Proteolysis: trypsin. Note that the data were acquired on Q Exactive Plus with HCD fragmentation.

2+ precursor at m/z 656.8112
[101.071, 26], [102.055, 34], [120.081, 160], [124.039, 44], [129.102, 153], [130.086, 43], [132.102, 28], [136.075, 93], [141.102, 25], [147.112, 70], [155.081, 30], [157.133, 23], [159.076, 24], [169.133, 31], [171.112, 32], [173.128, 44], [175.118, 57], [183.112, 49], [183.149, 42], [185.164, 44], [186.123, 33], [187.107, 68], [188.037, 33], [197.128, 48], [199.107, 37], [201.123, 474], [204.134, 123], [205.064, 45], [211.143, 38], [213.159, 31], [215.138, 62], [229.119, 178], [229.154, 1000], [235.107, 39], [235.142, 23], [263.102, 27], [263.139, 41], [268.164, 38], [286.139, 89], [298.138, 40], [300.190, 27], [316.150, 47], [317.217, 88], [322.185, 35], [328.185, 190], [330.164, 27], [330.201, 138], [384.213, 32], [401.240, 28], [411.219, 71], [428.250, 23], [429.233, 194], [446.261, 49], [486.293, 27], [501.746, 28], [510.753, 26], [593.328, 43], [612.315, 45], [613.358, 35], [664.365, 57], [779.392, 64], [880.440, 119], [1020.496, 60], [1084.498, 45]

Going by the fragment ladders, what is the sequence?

Precursor m/z 656.8112 at 2+ works out to 1311.608 Da neutral mass.

With water plus a proton (19.018) as the starting point, the y ladder from the C-terminus reads:
y1 147.112: +128.094 = K
y2 204.134: +57.022 = G
y3 317.217: +113.083 = L/I
y4 446.261: +129.044 = E
y5 593.328: +147.067 = F
y6 664.365: +71.037 = A
y7 779.392: +115.027 = D
y8 880.440: +101.048 = T
y10 1084.498: +204.058 = a gap that fits G + M(+15.99) (order open)
Delta (MH+ - last y): 228.12 = a gap that fits D + L/I, or E + V (order open)

b series, read from the N-terminus, beginning at a proton (1.007):
b2 229.119: +228.112 = a gap that fits D + L/I, or E + V, or M + P (order open)
b3 286.139: +57.020 = G

b 286.139 plus y 880.440 differs from the neutral mass plus two protons by 147.04 = M(+15.99)

What the steps support is [gap 228.112]GM[Oxidation]TDAFELGK; they leave the rest open. Any L could be I.

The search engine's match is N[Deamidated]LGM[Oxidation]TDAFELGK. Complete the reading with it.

The gap of 228.112 is N[Deamidated]L, calculated 228.111.
Its calculated mass is 1311.602 Da, and the precursor gives 1311.608.

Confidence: 0.98
Interpreted peaks:
y(1): 147.112
y(2): 204.134
y(3): 317.217
y(4): 446.261
y(5): 593.328
y(6): 664.365
y(7): 779.392
y(8): 880.440
y(10): 1084.498
b(2): 229.119
b(3): 286.139
y(1)-18: 129.102
y(1)-17: 130.086
y(2)-18: 186.123
y(2)-17: 187.107
y(3)-17: 300.190
y(4)-18: 428.250
y(4)-17: 429.233
y(10)-64: 1020.496
a(2): 201.123
imm. E: 102.055
imm. F: 120.081